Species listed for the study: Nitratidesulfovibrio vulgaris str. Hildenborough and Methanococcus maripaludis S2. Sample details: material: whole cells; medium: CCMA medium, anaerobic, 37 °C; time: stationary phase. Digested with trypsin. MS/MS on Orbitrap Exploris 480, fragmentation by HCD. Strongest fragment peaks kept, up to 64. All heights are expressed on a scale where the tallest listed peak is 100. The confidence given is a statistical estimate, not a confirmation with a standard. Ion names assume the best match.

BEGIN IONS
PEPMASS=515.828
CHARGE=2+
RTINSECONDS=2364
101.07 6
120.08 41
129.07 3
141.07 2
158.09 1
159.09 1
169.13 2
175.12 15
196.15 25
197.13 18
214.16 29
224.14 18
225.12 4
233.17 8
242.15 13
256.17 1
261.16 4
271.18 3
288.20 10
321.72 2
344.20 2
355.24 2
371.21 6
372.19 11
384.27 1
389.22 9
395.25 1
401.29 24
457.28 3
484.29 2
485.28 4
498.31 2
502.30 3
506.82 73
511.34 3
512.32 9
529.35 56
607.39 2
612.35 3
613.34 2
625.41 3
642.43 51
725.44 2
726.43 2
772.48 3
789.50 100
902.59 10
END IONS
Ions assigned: 175.12: y1, 288.20: y2, 401.29: y3, 529.35: y4, 642.43: y5, 321.72: y5++, 789.50: y6, 395.25: y6++, 902.59: y7, 242.15: b2, 389.22: b3, 502.30: b4, 158.09: y1-NH3, 271.18: y2-NH3, 384.27: y3-NH3, 511.34: y4-H2O, 512.32: y4-NH3, 625.41: y5-NH3, 772.48: y6-NH3, 224.14: b2-H2O, 225.12: b2-NH3, 371.21: b3-H2O, 372.19: b3-NH3, 484.29: b4-H2O, 485.28: b4-NH3, 612.35: b5-H2O, 613.34: b5-NH3, 725.44: b6-H2O, 726.43: b6-NH3, 101.07: a1, 214.16: a2, 506.82: parent-H2O++, 233.17: internal LF-CO, 261.16: internal LF, 355.24: internal LQL, 120.08: imm(F)
Proposed peptide: QLFLQLLR
Est. probability: 99%
Modified residues: none
Formula: C49H83N13O11
Bond coverage: 7 of 7
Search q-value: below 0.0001
Stretches of unproven order: none